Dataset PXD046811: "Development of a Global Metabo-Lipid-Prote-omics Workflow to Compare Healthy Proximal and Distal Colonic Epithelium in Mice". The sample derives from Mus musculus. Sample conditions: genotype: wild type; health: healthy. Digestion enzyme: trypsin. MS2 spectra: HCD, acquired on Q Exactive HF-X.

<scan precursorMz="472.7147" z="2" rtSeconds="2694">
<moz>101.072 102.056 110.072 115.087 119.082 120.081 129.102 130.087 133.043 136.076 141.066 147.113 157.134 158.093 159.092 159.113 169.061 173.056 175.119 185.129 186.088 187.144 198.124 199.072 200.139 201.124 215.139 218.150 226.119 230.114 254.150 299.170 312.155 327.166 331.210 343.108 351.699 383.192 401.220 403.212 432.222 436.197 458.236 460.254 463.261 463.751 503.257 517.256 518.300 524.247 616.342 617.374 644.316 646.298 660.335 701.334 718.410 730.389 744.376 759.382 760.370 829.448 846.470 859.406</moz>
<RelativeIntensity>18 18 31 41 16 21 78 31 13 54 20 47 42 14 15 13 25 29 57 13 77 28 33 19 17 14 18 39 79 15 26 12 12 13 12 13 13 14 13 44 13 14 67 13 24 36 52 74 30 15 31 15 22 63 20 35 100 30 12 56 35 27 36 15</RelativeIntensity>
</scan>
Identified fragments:
m/z 158.093: y1-NH3
m/z 159.092: W immonium
m/z 173.056: b2
m/z 175.119: y1
m/z 458.236: y4
m/z 644.316: y5
m/z 701.334: y6
Rank 1: GDAGWADPR
P(correct): 90%
Error: +0.1 ppm | Explained intensity: 12% | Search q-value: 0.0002 | Source protein: Inhibitor of nuclear factor kappa-B kinase-interacting protein (Ikbip, Q9DBZ1)
Likely interfering peptide: ITQAC[Carbamidomethyl]MEGHDFHEGVR (4+, m/z 472.46): b2 215.139, y3 331.210, y4 460.254, y6 744.376, y7 859.406